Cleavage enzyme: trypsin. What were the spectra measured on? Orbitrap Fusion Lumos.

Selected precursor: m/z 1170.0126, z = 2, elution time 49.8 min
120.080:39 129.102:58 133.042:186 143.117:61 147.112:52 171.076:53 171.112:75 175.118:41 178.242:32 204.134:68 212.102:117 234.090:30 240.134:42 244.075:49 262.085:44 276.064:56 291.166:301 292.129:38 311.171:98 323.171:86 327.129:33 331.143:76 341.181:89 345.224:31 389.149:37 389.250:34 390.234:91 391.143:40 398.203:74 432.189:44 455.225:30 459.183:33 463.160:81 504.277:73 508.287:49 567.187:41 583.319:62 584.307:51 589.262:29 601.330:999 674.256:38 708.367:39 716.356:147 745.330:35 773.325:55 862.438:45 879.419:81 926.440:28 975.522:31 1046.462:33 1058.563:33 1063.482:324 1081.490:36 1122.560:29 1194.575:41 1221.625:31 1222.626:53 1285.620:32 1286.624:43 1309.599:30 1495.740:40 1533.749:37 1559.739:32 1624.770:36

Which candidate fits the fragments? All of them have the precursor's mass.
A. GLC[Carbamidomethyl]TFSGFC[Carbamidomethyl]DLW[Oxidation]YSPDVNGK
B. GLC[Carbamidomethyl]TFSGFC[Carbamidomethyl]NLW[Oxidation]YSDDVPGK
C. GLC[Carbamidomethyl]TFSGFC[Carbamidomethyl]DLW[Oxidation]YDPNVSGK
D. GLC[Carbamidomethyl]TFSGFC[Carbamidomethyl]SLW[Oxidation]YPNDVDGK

Answer: C
b and y ions matched in the spectrum: 10 for A, 6 for B, 14 for C and 6 for D.

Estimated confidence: 0.90
Ion assignments: 601.330 [y6] | 1063.482 [y9-H2O] | 291.166 [y3] | 133.042 [C(cam) immonium] | 716.356 [y7] | 212.102 [PN internal] | 311.171 [PNV internal] | 390.234 [y4] | 879.419 [y8] | 331.143 [b3] | 171.112 [b2] | 398.203 [PNVS internal] | 504.277 [y5] | 204.134 [y2] | 583.319 [y6-H2O] | 143.117 [a2] | 129.102 [y1-H2O] | 276.064 [C[Carbamidomethyl]D internal] | 147.112 [y1] | 584.307 [y6-NH3] | 244.075 [C[Carbamidomethyl]T-H2O internal] | 432.189 [b4] | 262.085 [C[Carbamidomethyl]T internal] | 1194.575 [y10] | 120.080 [F immonium] | 292.129 [FSG internal] | 389.149 [C[Carbamidomethyl]DL internal] | 1081.490 [y9] | 327.129 [DPN internal] | 455.225 [PNVSG internal] | 234.090 [C[Carbamidomethyl]T-CO internal] | 1309.599 [y11]